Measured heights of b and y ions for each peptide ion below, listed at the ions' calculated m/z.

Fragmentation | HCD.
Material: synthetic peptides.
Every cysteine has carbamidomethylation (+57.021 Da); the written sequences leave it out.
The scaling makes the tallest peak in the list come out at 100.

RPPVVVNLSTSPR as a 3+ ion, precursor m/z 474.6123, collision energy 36
175.119	49	y1
254.161	11	b2
272.172	16	y2
359.204	20	y3
438.277	4	b8²⁺
450.282	57	b4
460.251	50	y4
547.283	99	y5
549.351	100	b5
648.419	31	b6
660.367	23	y6
762.462	64	b7
774.410	35	y7
873.479	4	y8

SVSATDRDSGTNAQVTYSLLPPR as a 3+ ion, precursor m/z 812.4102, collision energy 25
175.119	5	y1
187.108	6	b2
369.224	100	y3
482.309	16	y4
595.393	10	y5
596.265	5	b12²⁺
631.784	15	b13²⁺
682.425	17	y6
695.813	12	b14²⁺
717.353	2	b7
745.348	19	b15²⁺
795.871	11	b16²⁺
845.488	11	y7
877.403	3	b17²⁺
920.919	5	b18²⁺
946.536	36	y8
977.461	4	b19²⁺
1034.003	3	b20²⁺
1045.604	14	y9
1077.481	6	b11
1125.062	5	y21²⁺
1173.663	6	y10
1191.524	5	b12
1262.561	6	b13
1390.619	6	b14
1489.688	4	b15

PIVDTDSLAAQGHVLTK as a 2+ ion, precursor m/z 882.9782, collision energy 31
147.113	11	y1
211.144	100	b2
248.160	18	y2
310.213	32	b3
361.245	20	y3
425.239	36	b4
460.313	10	y4
526.287	7	b5
597.372	9	y5
641.314	16	b6
653.325	14	b13²⁺
654.393	26	y6
670.862	7	y13²⁺
702.859	10	b14²⁺
728.346	12	b7
759.402	5	b15²⁺
777.910	13	y15²⁺
782.452	16	y7
834.452	6	y16²⁺
841.430	5	b8
853.489	31	y8
912.467	8	b9
924.526	48	y9
1037.610	16	y10
1124.642	26	y11
1239.669	24	y12
1305.643	6	b13
1340.717	26	y13
1404.712	7	b14
1455.744	46	y14
1554.812	36	y15

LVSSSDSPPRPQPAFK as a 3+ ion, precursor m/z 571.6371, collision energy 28
147.113	5	y1
183.113	1	y3²⁺
213.160	14	b2
294.181	4	y2
300.192	5	b3
462.271	3	y4
513.764	1	b10²⁺
519.298	3	y9²⁺
562.814	13	y10²⁺
620.328	2	y11²⁺
626.320	1	b12²⁺
663.844	6	y12²⁺
687.382	1	y6
707.360	10	y13²⁺
710.365	1	b14²⁺
750.876	100	y14²⁺
800.410	9	y15²⁺

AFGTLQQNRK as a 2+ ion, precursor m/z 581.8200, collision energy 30
147.113	10	y1
219.113	37	b2
276.134	13	b3
303.214	6	y2
337.191	2	y5²⁺
377.182	15	b4
393.733	11	y6²⁺
417.257	14	y3
444.257	22	y7²⁺
472.767	90	y8²⁺
490.266	2	b5
545.315	32	y4
546.301	61	y9²⁺
618.325	2	b6
673.374	69	y5
786.458	44	y6
887.506	18	y7
944.527	100	y8
1016.527	3	b9

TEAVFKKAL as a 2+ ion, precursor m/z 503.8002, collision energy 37
132.102	11	y1
203.139	7	y2
231.098	100	b2
302.135	42	b3
303.702	4	y5²⁺
331.234	38	y3
353.237	5	y6²⁺
388.755	6	y7²⁺
401.203	4	b4
438.253	1	b8²⁺
453.276	3	y8²⁺
459.329	23	y4
606.397	25	y5
705.466	7	y6
776.503	12	y7
804.461	1	b7
875.499	1	b8
905.545	1	y8

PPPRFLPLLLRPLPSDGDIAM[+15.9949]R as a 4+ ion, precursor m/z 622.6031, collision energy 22
175.119	7	y1
195.113	15	b2
253.641	16	y4²⁺
311.155	5	y5²⁺
322.154	10	y2
339.666	9	y6²⁺
354.713	44	b6²⁺
393.191	75	y3
397.179	4	y7²⁺
403.240	16	b7²⁺
459.782	28	b8²⁺
489.221	18	y9²⁺
504.326	11	b13³⁺
506.276	40	y4
516.324	20	b9²⁺
536.676	3	b14³⁺
565.687	20	b15³⁺
572.866	6	b10²⁺
593.998	35	y16³⁺
595.335	4	b5
604.029	64	b16³⁺
650.916	6	b11²⁺
661.379	79	b18³⁺
672.340	8	y12²⁺
678.324	26	y6
699.074	11	b19³⁺
708.419	18	b6
728.882	25	y13²⁺
755.985	24	b13²⁺
765.100	60	y20³⁺
785.424	27	y14²⁺
793.351	7	y7
797.451	100	y21³⁺
841.967	4	y15²⁺
848.027	5	b15²⁺
880.383	7	y8
890.493	20	y16²⁺
905.541	10	b16²⁺
991.565	35	b18²⁺

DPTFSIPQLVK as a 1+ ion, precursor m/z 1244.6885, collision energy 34
147.113	2	y1
213.087	2	b2
246.181	2	y2
314.135	9	b3
359.265	12	y3
461.203	6	b4
487.324	3	y4
548.235	17	b5
584.377	100	y5
661.319	7	b6
697.461	5	y6
784.493	4	y7
886.430	2	b8
931.561	2	y8
999.515	2	b9
1098.583	1	b10
1129.662	11	y10

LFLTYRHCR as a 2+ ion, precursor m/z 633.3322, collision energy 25
175.119	100	y1
261.160	61	b2
335.150	17	y2
446.714	17	y6²⁺
472.209	77	y3
475.292	13	b4
503.256	39	y7²⁺
576.790	18	y8²⁺
628.310	19	y4
638.355	16	b5
794.456	32	b6
931.515	36	b7
1091.546	42	b8